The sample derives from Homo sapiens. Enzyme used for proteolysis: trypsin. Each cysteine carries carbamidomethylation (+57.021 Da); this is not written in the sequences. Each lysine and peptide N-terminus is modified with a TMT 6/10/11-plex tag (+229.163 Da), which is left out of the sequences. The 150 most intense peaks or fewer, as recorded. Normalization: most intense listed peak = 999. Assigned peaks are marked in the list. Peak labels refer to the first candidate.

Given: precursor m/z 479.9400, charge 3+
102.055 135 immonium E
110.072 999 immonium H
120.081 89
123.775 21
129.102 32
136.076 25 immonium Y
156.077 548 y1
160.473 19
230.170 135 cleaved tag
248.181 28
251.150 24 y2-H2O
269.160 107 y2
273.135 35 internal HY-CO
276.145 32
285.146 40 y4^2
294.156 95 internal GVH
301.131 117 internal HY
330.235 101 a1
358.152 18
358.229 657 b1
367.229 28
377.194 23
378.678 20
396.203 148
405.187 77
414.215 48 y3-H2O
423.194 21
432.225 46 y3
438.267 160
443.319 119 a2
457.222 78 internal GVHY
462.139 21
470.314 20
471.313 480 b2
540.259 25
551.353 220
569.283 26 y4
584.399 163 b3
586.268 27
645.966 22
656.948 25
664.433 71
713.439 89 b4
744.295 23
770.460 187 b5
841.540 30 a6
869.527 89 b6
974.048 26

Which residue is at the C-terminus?
H = histidine.

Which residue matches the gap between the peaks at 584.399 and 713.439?
Gap of 129.040 observed, consistent with residue mass 129.043 for glutamate (E).

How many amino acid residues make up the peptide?
The peptide is 10 residues long.

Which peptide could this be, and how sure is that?
QILEGVHYLH [firm, 99%]